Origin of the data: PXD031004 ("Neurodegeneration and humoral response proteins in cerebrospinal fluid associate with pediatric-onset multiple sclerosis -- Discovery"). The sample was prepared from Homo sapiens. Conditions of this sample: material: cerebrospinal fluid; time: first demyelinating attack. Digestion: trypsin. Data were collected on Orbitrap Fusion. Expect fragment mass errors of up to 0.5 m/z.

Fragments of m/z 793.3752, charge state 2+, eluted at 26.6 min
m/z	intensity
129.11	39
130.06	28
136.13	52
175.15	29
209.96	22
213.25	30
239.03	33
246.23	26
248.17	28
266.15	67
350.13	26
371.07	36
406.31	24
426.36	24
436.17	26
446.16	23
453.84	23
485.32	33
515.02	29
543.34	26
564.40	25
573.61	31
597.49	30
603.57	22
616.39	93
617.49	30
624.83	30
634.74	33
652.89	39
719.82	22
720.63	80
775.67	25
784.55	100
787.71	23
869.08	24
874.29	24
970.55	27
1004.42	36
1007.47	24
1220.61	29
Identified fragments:
784.55  precursor-H2O++
616.39  y6+
720.63  b15++ or y14-H2O++
266.15  b3+
129.11  b2+
1004.42  y9+
617.49  y6+ 13C
248.17  b3-H2O+
970.55  b10+
246.23  y2+
436.17  b5-H2O+
564.40  b7-H2O+
426.36  a5+
Best candidate: AGHTSGAAMWPGTDVK (0.99)
Molecular formula: C68H104N20O22S
Precursor mass error: +0.2 ppm
Intensity explained: 44%
Backbone bonds with an ion: 5 of 15
Order not shown by the fragments: A1-G2, T4-A7, A8-W10, P11-D14, V15-K16